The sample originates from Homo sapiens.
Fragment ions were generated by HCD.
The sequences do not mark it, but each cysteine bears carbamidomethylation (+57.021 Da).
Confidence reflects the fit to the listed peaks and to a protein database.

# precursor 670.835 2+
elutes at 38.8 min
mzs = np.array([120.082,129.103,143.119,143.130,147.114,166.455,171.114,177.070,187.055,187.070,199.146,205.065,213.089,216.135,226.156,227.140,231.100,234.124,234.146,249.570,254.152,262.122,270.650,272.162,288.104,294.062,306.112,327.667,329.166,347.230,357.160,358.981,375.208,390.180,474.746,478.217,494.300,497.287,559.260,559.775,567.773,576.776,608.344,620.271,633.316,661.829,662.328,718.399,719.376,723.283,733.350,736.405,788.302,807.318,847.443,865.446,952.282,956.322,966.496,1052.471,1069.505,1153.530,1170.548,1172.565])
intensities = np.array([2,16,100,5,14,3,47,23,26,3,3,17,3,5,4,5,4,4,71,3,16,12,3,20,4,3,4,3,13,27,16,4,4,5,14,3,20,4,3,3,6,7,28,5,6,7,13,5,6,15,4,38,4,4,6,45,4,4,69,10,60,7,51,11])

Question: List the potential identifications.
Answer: LTCTEQNFISK
Confidence: secure, 99%
Lower-ranked matches: none close

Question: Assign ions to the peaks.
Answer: [(234.15, "y2"), (966.50, "y8"), (865.45, "y7"), (736.41, "y6"), (608.34, "y5"), (347.23, "y3"), (494.30, "y4"), (129.10, "y1-H2O"), (357.16, "b3-H2O"), (147.11, "y1"), (474.75, "y8-H2O++"), (262.12, "NF internal"), (661.83, "prec-H2O++"), (847.44, "y7-H2O"), (719.38, "y6-NH3"), (216.14, "y2-H2O"), (390.18, "QNF internal"), (718.40, "y6-H2O"), (234.12, "NF-CO internal"), (231.10, "TE internal"), (213.09, "TE-H2O internal"), (120.08, "imm. F")]

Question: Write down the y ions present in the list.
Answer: y1, y2, y3, y4, y5, y6, y7 and y8.

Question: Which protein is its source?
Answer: S-formylglutathione hydrolase (ESD, P10768), residues 54 to 64.